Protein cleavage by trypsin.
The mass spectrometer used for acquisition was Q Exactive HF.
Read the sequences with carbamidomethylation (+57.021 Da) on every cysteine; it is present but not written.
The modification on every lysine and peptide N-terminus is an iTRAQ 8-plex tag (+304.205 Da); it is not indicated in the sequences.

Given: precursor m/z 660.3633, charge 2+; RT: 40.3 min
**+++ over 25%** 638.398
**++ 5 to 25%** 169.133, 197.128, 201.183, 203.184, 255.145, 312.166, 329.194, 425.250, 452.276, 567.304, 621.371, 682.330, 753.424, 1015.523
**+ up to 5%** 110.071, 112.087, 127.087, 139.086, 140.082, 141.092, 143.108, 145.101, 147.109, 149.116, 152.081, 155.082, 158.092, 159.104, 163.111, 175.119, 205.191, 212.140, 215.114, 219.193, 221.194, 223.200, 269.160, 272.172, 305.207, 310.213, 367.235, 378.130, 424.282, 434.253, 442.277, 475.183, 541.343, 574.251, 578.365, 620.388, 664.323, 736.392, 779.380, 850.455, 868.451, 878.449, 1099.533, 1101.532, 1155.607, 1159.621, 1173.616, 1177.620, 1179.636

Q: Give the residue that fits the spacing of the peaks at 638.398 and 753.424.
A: The gap is 115.026, which matches aspartate (D), residue mass 115.027.

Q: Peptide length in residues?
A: The peptide has 9 residues.

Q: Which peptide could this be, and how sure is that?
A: FDDPVLGPR (confidence 99%)

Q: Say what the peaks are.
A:
  175.119 y1
  272.172 y2
  329.194 y3
  442.277 y4
  541.343 y5
  638.398 y6
  753.424 y7
  868.451 y8
  452.276 b1
  567.304 b2
  682.330 b3
  779.380 b4
  878.449 b5
  158.092 y1-17
  255.145 y2-17
  312.166 y3-17
  425.250 y4-17
  621.371 y6-17
  736.392 y7-17
  850.455 y8-18
  664.323 b3-18
  424.282 a1
  127.087 int. GP-28
  155.082 int. GP
  169.133 int. PV-28
  197.128 int. PV
  310.213 int. PVL
  367.235 int. PVLG
  112.087 immonium R-17

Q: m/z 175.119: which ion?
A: At m/z 175.119: y1, corresponding to the last residue (R), charge 1+.

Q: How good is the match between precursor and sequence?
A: The deviation from the calculated m/z of 660.3667 is -5.1 ppm.